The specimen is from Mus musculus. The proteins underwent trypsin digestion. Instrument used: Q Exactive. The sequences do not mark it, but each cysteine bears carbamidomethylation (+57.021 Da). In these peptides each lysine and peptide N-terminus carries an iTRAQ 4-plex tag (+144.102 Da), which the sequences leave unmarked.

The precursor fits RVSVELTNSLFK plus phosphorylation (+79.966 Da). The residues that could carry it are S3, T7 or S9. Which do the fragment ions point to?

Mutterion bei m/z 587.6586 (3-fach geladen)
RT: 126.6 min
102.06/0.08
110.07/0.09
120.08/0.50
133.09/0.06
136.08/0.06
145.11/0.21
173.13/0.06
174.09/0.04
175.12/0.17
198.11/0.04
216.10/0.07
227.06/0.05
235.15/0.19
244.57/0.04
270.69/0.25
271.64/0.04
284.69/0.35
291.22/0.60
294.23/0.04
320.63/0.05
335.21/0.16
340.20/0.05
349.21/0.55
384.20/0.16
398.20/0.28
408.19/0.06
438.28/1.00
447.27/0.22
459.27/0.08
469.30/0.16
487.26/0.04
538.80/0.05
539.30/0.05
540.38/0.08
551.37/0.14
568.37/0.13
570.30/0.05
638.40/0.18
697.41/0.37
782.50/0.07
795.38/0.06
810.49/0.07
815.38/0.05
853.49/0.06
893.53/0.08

Putting the modification on S3 matches b5(2+) at 398.20, b5 at 795.38 and y6 at 853.49; putting it on T7 does not. b5(2+) at 398.20, y4 at 638.40 and y6 at 853.49 can be matched with the modification on S3, but not with it on S9. The site is S3: RVS(ph)VELTNSLFK.

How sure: high, 99%
Ion assignments: E immonium 102.06 | F immonium 120.08 | tag ion 145.11 | int(TN) 216.10 | b3-98(2+) 235.15 | b4-98(2+) 284.69 | y1 291.22 | b5-98(2+) 349.21 | b5(2+) 398.20 | y2 438.28 | b3-98 469.30 | y3 551.37 | b4-98 568.37 | y4 638.40 | b5-98 697.41 | b5 795.38 | b6-98 810.49 | y6 853.49